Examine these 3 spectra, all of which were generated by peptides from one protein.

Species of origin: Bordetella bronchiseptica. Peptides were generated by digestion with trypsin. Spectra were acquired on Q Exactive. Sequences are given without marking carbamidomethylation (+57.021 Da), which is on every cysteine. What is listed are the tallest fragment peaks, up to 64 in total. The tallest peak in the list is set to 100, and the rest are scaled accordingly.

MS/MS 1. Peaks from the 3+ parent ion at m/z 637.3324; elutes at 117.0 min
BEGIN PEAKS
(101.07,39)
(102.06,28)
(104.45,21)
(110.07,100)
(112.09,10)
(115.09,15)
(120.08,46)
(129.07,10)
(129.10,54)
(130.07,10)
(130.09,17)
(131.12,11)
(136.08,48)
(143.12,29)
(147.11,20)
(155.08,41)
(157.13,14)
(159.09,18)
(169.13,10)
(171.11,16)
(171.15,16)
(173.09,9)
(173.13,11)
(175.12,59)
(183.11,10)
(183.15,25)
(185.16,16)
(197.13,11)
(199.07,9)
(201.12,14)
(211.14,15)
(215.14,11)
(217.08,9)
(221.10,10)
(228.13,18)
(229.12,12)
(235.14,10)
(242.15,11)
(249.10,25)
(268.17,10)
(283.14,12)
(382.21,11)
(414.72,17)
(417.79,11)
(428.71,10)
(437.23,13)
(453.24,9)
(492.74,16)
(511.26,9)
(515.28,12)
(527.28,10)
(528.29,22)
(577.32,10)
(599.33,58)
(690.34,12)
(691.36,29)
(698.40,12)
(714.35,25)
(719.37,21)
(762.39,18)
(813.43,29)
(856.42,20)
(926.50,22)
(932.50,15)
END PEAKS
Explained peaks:
175.12 y1 +R
528.29 y5
599.33 y6 +A
714.35 y7 +D
813.43 y8 +V
926.50 y9 +L
719.37 b5
856.42 b6 +H
428.71 b6++
492.74 b7++ +Q
511.26 y5-NH3
515.28 b4-H2O
283.14 internal PGQ
101.07 Imm-Q
110.07 Imm-H
112.09 Imm-R-NH3
120.08 Imm-F
159.09 Imm-W
Shortlist:
1. RTQFWHQLVDAPGQAR, confident

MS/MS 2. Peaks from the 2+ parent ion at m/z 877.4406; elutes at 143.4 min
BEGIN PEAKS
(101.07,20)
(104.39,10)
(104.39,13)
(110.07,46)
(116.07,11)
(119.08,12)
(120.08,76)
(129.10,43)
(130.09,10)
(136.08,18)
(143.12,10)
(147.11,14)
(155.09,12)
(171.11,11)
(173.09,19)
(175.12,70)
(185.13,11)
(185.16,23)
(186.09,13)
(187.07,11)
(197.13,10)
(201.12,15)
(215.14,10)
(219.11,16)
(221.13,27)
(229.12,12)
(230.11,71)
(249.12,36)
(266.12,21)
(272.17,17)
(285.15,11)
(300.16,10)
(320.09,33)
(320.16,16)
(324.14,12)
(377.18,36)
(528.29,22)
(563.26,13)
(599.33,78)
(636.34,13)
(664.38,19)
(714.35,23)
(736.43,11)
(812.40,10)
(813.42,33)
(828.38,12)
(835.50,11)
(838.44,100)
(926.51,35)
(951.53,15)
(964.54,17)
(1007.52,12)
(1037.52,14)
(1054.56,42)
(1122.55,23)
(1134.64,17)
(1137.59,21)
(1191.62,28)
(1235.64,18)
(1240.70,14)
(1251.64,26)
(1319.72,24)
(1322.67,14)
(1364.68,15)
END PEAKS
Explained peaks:
175.12 y1 +R
528.29 y5
599.33 y6 +A
714.35 y7 +D
813.42 y8 +V
926.51 y9 +L
1054.56 y10 +Q
1191.62 y11 +H
230.11 b2 +TQ
377.18 b3 +F
563.26 b4 +W
828.38 b6 +HQ
1037.52 y10-NH3
186.09 internal GQ
187.07 internal DA
266.12 internal HQ
324.14 internal WH
101.07 Imm-Q
110.07 Imm-H
120.08 Imm-F
Shortlist:
1. TQFWHQLVDAPGQAR, confident
Probable second peptide in the scan: GDM(ox)LANGELPPEAATPR (2+), giving y2 272.17, b3 320.09, y8 838.44, y11 1137.59, y12 1251.64, y13 1322.67

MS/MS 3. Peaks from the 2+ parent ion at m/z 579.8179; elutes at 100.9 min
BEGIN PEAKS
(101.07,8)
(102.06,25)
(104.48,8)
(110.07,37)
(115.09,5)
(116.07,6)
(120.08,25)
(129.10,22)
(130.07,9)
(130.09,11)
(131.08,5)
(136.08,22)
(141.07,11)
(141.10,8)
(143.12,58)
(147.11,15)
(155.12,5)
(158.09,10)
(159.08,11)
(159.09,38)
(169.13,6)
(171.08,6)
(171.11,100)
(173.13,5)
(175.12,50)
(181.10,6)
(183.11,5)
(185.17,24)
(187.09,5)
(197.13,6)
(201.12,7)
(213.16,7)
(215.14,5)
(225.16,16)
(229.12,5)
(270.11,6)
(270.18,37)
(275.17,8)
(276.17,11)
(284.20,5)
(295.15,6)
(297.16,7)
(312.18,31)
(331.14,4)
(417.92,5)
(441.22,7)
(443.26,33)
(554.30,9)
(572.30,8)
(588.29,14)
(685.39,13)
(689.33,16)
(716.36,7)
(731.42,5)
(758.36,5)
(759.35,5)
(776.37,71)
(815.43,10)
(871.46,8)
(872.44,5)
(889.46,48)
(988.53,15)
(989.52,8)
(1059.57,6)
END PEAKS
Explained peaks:
175.12 y1 +R
312.18 y2 +H
441.22 y3 +E
588.29 y4 +F
689.33 y5 +T
776.37 y6 +S
889.46 y7 +L
988.53 y8 +V
1059.57 y9 +A
171.11 b2 +VA
270.18 b3 +V
158.09 y1-NH3
295.15 y2-NH3
758.36 y6-H2O
759.35 y6-NH3
143.12 a2
173.13 internal LS-CO
183.11 internal LS-H2O
185.17 internal VL-CO
201.12 internal LS
213.16 internal VL
284.20 internal AVL
102.06 Imm-E
110.07 Imm-H
120.08 Imm-F
Shortlist:
1. VAVLSTFEHR, confident
Probable second peptide in the scan: ASEWLEPAGAK (2+), giving y1 147.11, b2 159.08, y3 275.17, y5 443.26, y6 572.30, y7 685.39

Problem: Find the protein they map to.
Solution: Periplasmic nitrate reductase (napA, Q7WIQ1).

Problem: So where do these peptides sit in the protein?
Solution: VAVLSTFEHR (239-248), RTQFWHQLVDAPGQAR (542-557), TQFWHQLVDAPGQAR (543-557).

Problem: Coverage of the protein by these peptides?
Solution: 26 out of 829 residues (3%).